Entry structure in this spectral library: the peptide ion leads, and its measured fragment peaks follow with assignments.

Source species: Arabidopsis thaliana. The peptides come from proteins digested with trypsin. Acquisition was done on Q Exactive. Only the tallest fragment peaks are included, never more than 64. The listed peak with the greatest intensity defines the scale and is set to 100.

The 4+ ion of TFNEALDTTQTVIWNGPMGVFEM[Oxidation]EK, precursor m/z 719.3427
423.192 14 y3
479.731 5
488.231 13
492.213 17 b4
518.299 10
529.225 9
542.244 25 y9 2+
545.236 14 b5-H2O
552.237 21 y4
563.245 16 b5
570.307 5
584.334 7
603.280 5
635.307 30 y5-CH4SO
641.298 11
658.322 12 b6-H2O
676.336 17 b6
699.312 83 y5
703.856 21
712.396 19
732.447 13
742.379 5
776.362 6
791.390 53
798.370 23 y6
825.469 9
831.423 6
855.394 100 y7
857.382 10
866.438 7
892.412 8 b8
922.438 11 y8-CH4SO
956.434 14
975.448 15 b9-H2O
986.439 40 y8
1019.490 23 y9-CH4SO
1068.572 27
1076.520 23 y10-CH4SO
1083.491 61 y9
1140.510 59 y10
1190.555 17 y11-CH4SO
1254.554 59 y11
1423.608 30 y12-NH3
1440.632 25 y12
Reliability: 0.99